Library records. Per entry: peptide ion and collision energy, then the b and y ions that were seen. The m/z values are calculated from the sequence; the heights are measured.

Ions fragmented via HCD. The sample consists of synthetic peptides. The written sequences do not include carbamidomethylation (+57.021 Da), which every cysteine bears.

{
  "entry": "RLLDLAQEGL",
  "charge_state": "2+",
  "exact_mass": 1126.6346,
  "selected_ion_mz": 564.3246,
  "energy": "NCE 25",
  "x": [132.102, 189.123, 306.197, 318.166, 341.716, 383.277, 405.745, 446.225, 470.267, 498.303, 517.262, 611.388, 682.425, 810.483, 939.526, 996.547],
  "y": [50, 53, 3, 24, 18, 10, 17, 12, 26, 7, 7, 40, 68, 100, 68, 50],
  "ion": ["y1+", "y2+", "b5++", "y3+", "b6++", "b3+", "b7++", "y4+", "b8++", "b4+", "y5+", "b5+", "b6+", "b7+", "b8+", "b9+"]
}

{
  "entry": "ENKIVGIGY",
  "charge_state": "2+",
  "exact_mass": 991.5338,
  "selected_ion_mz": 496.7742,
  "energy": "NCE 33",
  "x": [182.081, 239.103, 244.093, 352.187, 372.188, 409.208, 485.272, 508.277, 584.340, 641.362, 749.456, 754.446, 863.499],
  "y": [90, 100, 2, 2, 5, 3, 9, 3, 5, 12, 5, 5, 1],
  "ion": ["y1+", "y2+", "b2+", "y3+", "b3+", "y4+", "b4+", "y5+", "b5+", "b6+", "y7+", "b7+", "y8+"]
}

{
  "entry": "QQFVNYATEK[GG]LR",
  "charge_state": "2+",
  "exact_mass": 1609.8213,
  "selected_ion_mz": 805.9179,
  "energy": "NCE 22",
  "x": [175.119, 257.124, 288.203, 404.193, 503.261, 530.341, 554.791, 604.325, 617.304, 659.383, 677.859, 741.889, 760.431, 780.367, 831.468, 851.405, 952.452, 994.532, 1108.575, 1207.643, 1323.633, 1354.711, 1436.717],
  "y": [19, 39, 12, 19, 14, 18, 6, 11, 5, 18, 14, 6, 52, 22, 69, 6, 4, 51, 100, 36, 3, 55, 3],
  "ion": ["y1+", "b2+", "y2+", "b3+", "b4+", "y3+", "y8++", "y9++", "b5+", "y4+", "y10++", "y11++", "y5+", "b6+", "y6+", "b7+", "b8+", "y7+", "y8+", "y9+", "b10+", "y10+", "b11+"]
}

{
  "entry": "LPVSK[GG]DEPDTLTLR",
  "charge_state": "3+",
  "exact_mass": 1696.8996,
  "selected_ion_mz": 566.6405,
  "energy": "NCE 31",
  "x": [175.119, 211.144, 251.671, 288.203, 302.195, 310.213, 389.251, 397.245, 408.235, 442.230, 490.756, 502.335, 548.269, 598.793, 603.382, 651.338, 694.854, 718.409, 744.389, 754.409, 792.915, 815.462, 883.452, 944.505, 1059.532, 1388.702],
  "y": [11, 25, 3, 10, 3, 7, 65, 4, 98, 5, 4, 51, 6, 4, 72, 14, 39, 61, 20, 13, 56, 100, 28, 13, 18, 3],
  "ion": ["y1+", "b2+", "y4++", "y2+", "y5++", "b3+", "y3+", "b4+", "y7++", "b7++", "b8++", "y4+", "b9++", "b10++", "y5+", "y10++", "y11++", "y6+", "y12++", "b6+", "y13++", "y7+", "b7+", "y8+", "y9+", "y11+"]
}

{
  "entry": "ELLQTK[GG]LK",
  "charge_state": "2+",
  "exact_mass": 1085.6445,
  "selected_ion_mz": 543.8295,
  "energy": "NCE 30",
  "x": [147.113, 243.134, 260.197, 366.224, 422.766, 479.308, 502.335, 603.382, 731.441, 844.525],
  "y": [32, 53, 19, 6, 21, 5, 26, 100, 83, 71],
  "ion": ["y1+", "b2+", "y2+", "y5++", "y6++", "y7++", "y3+", "y4+", "y5+", "y6+"]
}

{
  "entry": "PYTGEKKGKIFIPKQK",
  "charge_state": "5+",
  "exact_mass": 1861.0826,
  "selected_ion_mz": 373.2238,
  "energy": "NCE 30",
  "x": [147.113, 250.663, 261.123, 275.171, 307.205, 330.519, 362.171, 368.213, 380.739, 402.716, 403.266, 417.236, 419.193, 437.281, 438.959, 454.931, 500.319, 500.980, 501.329, 529.840, 534.663, 548.235, 593.887, 613.403, 625.351, 657.935, 681.893, 760.472, 873.556],
  "y": [8, 23, 18, 25, 2, 4, 8, 5, 3, 1, 18, 16, 6, 3, 2, 5, 100, 10, 40, 5, 13, 4, 3, 7, 8, 2, 2, 7, 2],
  "ion": ["y1+", "y4++", "b2+", "y2+", "y5++", "b9+++", "b3+", "b10+++", "y6++", "b7++", "y3+", "b11+++", "b4+", "y7++", "y11+++", "b12+++", "y4+", "y13+++", "y8++", "y9++", "y14+++", "b5+", "y10++", "y5+", "b11++", "y11++", "b12++", "y6+", "y7+"]
}

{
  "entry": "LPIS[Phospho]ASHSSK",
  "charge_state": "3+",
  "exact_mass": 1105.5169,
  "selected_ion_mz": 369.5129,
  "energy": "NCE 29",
  "x": [147.113, 211.144, 229.622, 234.145, 273.138, 308.656, 321.177, 392.155, 458.236, 497.224, 545.268, 616.305, 649.296, 783.303],
  "y": [68, 82, 21, 62, 14, 9, 100, 11, 42, 44, 48, 42, 14, 50],
  "ion": ["y1+", "b2+", "y4++", "y2+", "y5++", "y6++", "y3+", "y7++", "y4+", "y9++", "y5+", "y6+", "b6+", "y7+"]
}